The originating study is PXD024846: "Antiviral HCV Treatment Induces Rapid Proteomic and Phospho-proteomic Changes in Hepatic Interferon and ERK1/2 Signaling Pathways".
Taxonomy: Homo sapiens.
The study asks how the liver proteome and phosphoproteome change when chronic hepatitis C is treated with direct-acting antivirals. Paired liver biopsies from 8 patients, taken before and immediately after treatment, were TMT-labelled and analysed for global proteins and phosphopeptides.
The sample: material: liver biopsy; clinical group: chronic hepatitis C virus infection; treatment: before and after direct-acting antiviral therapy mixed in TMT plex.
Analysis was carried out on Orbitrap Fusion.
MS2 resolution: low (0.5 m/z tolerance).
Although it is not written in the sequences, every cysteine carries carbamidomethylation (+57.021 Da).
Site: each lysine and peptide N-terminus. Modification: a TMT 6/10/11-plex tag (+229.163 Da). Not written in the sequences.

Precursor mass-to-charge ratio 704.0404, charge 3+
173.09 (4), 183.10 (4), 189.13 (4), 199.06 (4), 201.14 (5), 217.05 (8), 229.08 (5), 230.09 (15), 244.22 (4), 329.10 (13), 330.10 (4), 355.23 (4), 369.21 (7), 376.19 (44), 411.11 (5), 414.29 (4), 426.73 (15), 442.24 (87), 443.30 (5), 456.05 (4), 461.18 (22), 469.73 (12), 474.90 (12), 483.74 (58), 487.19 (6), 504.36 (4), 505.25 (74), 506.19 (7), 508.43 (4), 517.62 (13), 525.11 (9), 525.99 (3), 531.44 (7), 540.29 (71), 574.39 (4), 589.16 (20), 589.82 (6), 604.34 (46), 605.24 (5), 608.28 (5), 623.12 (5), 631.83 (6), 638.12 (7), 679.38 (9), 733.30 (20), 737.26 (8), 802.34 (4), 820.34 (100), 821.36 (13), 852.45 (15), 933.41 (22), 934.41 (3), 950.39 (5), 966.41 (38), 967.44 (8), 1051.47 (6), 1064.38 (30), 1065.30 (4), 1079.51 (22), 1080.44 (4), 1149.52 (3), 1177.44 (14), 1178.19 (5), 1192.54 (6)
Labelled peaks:
- y1, 376.19
- y2, 505.25
- y3, 604.34
- y4, 733.30
- y5, 820.34
- y6, 933.41
- b1, 329.10
- b2, 442.24
- b6, 950.39
- b7, 1064.38
- b8, 1177.44
- b8 2+, 589.16
- y2-H2O, 487.19
- y5-H2O, 802.34
- b4-H3PO4, 608.28
- b6-H3PO4, 852.45
- b6-H3PO4 2+, 426.73
- b7-H3PO4, 966.41
- b7-H3PO4 2+, 483.74
- b8-H3PO4, 1079.51
- b8-H3PO4 2+, 540.29
- b9-H3PO4, 1192.54
- a2, 414.29
- b2 13C, 443.30
- y2 13C, 506.19
- y3 13C, 605.24
- y5 13C, 821.36
- y6 13C, 934.41
- b7-H3PO4 13C, 967.44
- b7 13C, 1065.30
- b8-H3PO4 13C, 1080.44
Possible identities:
- VIPS[+79.9663]EDNLISEVEK (confidence 99%)
Modified residues: phosphorylation on S4 | Formula: C84[13C]8H155N18[15N]2O33P | Share of listed intensity explained: 78% | Bonds covered: 10 of 13 | Source protein: Phosphatidate phosphatase LPIN2 (LPIN2, Q92539) | Organism: Homo sapiens | Neutral mass: 2109.099 Da | Residues whose order the peaks leave open: P3-D6